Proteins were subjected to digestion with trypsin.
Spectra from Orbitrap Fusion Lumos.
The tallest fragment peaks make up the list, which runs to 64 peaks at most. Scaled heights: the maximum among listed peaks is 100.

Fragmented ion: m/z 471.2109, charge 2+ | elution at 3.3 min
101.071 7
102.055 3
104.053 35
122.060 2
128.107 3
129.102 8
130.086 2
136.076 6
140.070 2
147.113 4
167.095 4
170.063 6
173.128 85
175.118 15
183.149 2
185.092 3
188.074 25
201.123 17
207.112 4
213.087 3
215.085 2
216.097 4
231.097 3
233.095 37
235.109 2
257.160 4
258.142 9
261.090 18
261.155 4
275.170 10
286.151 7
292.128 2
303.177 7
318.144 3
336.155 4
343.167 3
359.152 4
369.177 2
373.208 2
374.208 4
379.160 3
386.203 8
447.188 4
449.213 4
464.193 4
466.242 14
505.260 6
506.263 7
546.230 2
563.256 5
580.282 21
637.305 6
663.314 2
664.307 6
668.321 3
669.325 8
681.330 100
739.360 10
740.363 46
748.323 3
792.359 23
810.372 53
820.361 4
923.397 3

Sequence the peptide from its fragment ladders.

The precursor at m/z 471.2109, charge 2+, has a neutral mass of 940.407 Da.

y ladder as read from the C-terminus, with water plus a proton (19.018) as the base:
y1 175.118: +156.100 = R
y2 303.177: +128.059 = Q
y3 466.242: +163.065 = Y
y4 580.282: +114.040 = N
y5 681.330: +101.048 = T
y6 810.372: +129.042 = E
MH+ exceeds the last y ion by 131.04, corresponding to M

The matched peptide is METNYQR, calculated mass 940.407 Da.

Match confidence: 0.99
Ion assignments: {"681.330": "y5", "810.372": "y6", "233.095": "a2", "104.053": "imm M", "792.359": "y6-H2O", "580.282": "y4", "261.090": "b2", "175.118": "y1", "466.242": "y3", "286.151": "y2-NH3", "101.071": "imm Q", "303.177": "y2", "664.307": "y5-NH3", "136.076": "imm Y", "563.256": "y4-NH3", "449.213": "y3-NH3", "216.097": "int(TN)", "231.097": "int(ET)", "379.160": "int(TNY)", "213.087": "int(ET-H2O)", "102.055": "imm E", "292.128": "int(YQ)", "663.314": "y5-H2O"}